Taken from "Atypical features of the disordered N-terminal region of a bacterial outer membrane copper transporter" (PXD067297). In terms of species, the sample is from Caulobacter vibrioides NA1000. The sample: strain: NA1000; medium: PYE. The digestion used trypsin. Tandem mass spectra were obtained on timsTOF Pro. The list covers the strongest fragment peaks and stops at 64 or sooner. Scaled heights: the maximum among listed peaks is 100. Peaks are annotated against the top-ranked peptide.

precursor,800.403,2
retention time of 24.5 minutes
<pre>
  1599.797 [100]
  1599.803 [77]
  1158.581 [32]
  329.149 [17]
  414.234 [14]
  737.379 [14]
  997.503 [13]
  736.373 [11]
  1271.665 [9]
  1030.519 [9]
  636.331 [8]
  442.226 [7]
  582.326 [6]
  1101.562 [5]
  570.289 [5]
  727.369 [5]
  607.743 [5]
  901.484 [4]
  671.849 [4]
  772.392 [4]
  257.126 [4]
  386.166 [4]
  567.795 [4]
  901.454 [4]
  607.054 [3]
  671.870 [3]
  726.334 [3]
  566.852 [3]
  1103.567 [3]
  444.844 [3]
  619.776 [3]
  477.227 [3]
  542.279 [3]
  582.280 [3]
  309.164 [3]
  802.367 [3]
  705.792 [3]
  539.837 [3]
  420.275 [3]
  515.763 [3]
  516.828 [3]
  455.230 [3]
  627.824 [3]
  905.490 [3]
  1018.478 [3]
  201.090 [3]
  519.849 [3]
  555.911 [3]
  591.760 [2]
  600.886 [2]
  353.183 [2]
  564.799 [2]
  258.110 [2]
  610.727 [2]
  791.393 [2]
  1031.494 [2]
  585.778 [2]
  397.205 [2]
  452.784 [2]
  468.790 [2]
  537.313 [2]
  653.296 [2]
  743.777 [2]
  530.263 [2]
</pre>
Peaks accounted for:
y(4)	582.33
y(7) +TFA	901.48
y(8) +E	1030.52
y(8)++	515.76
y(9) +A	1101.56
y(10) +G	1158.58
y(11) +L	1271.67
y(11)++	636.33
y(12)++ +A	671.85
y(13)++ +E	736.37
b(3) +GAE	258.11
b(4) +A	329.15
b(5) +L	442.23
b(7) +GA	570.29
b(11)	1018.48
y(9)-H2O++	542.28
y(11)-NH3++	627.82
y(13)-H2O++	727.37
a(5)	414.23
precursor-H2O++	791.39
precursor	1599.80
Peptide matches: {"GAEALGAETFAYSK(+57.02)K": "moderate, 70%", "something else": "very low, 30%"}
Neutral mass: 1598.791 Da